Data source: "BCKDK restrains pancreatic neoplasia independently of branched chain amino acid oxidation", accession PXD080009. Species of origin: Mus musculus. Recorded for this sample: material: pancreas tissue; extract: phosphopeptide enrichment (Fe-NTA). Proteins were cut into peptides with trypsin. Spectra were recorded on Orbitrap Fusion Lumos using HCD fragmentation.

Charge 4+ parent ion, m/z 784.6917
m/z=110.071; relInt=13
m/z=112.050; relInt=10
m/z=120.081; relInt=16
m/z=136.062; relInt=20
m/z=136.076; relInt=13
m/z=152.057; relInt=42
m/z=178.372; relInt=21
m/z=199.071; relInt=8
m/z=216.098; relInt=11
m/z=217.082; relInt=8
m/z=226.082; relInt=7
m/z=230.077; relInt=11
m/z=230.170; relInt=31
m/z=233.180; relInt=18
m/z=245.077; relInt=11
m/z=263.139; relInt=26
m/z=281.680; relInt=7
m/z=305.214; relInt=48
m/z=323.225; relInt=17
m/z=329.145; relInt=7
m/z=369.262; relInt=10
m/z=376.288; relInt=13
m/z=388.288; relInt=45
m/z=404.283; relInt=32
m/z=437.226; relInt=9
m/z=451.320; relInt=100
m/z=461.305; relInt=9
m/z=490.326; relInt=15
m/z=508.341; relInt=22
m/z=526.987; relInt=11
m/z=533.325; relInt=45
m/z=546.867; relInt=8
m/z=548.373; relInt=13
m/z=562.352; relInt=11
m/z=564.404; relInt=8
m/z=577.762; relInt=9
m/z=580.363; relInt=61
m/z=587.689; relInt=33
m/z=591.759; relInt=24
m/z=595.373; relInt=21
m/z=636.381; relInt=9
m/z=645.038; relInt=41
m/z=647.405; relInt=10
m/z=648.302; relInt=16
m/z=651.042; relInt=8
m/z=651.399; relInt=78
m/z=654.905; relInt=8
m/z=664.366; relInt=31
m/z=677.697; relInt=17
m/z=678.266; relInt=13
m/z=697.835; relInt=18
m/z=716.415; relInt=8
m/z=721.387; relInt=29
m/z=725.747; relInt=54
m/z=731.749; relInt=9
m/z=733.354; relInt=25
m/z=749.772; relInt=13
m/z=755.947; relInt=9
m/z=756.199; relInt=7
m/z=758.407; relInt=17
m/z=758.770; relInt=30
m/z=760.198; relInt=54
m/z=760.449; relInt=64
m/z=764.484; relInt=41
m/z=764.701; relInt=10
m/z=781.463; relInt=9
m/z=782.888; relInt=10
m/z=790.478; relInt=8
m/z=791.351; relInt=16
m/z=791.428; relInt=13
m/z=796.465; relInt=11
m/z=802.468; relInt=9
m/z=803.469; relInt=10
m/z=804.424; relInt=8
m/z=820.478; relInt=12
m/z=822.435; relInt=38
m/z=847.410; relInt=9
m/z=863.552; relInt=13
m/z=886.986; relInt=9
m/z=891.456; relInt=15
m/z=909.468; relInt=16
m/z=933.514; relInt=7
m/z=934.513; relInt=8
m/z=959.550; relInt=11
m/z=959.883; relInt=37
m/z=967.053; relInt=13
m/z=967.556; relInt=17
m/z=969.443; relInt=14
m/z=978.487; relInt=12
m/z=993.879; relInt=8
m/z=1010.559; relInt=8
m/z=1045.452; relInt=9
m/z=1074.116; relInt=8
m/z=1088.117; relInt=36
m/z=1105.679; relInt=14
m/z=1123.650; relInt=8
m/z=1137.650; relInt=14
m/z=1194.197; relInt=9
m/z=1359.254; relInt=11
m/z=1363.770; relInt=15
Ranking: {"[TMTpro]-K[TMTpro]LELSENRIS[Phospho]GDLEVLAEK[TMTpro]": 0.80, "[TMTpro]-K[TMTpro]LELS[Phospho]ENRISGDLEVLAEK[TMTpro]": 0.20}
Neutral mass: 3134.738 Da
Peaks accounted for (top candidate):
- y(2)-H2O++, 281.680
- intact tag, 305.214
- b(1)++, 369.262
- y(1), 451.320
- b(3)++, 490.326
- b(8)+++, 526.987
- b(4)++, 546.867
- y(2)-H2O, 562.352
- y(2), 580.363
- y(3), 651.399
- b(6)++, 654.905
- b(12)+++, 677.697
- b(14)+++, 758.407
- precursor-H3PO4++++, 760.198
- precursor-H3PO4++++ M+1, 760.449
- y(4), 764.484
- b(8)-NH3++, 781.463
- b(15)+++, 791.428
- y(5), 863.552
- b(12)-H3PO4++, 967.053
- b(12)-H3PO4++ M+1, 967.556
- b(14)-H3PO4++, 1088.117
- y(7), 1105.679
- b(15)-H3PO4++, 1137.650
- b(16)-H3PO4++, 1194.197